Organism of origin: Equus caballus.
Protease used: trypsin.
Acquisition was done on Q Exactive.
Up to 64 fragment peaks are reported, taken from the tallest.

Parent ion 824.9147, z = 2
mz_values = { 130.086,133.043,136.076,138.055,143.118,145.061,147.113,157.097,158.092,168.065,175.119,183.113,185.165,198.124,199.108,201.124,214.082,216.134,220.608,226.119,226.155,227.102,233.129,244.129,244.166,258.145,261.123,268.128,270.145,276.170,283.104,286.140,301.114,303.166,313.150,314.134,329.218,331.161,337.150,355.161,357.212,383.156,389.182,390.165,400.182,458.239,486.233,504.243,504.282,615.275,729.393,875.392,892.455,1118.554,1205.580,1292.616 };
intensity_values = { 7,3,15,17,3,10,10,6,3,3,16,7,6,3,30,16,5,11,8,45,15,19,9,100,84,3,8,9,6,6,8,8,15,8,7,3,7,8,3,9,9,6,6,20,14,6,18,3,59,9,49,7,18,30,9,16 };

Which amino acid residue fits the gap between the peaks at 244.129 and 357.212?
The gap comes to 113.083. The residue that fits is leucine or isoleucine (L/I), residue mass 113.084.

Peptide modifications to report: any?
Modifications to report: none.

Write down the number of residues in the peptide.
The peptide is 15 residues long.

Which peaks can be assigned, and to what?
147.113 -> y1 | 244.166 -> y2 | 504.282 -> y4 | 729.393 -> y6 | 892.455 -> y7 | 1118.554 -> y9 | 1205.580 -> y10 | 1292.616 -> y11 | 145.061 -> b2 | 244.129 -> b3 | 357.212 -> b4 | 130.086 -> y1-NH3 | 226.155 -> y2-H2O | 226.119 -> b3-H2O | 216.134 -> a3 | 329.218 -> a4 | 157.097 -> internal-GV | 183.113 -> internal-IS-H2O | 199.108 -> internal-PE-CO | 201.124 -> internal-IS | 227.102 -> internal-PE | 233.129 -> internal-YP-CO | 261.123 -> internal-YP | 314.134 -> internal-SPE | 389.182 -> internal-YPQ | 390.165 -> internal-PEY | 486.233 -> internal-YPQP | 615.275 -> internal-PEYPQ | 136.076 -> imm(Y)

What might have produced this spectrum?
SGVISSPEYPQPYPK
ID confidence: very strong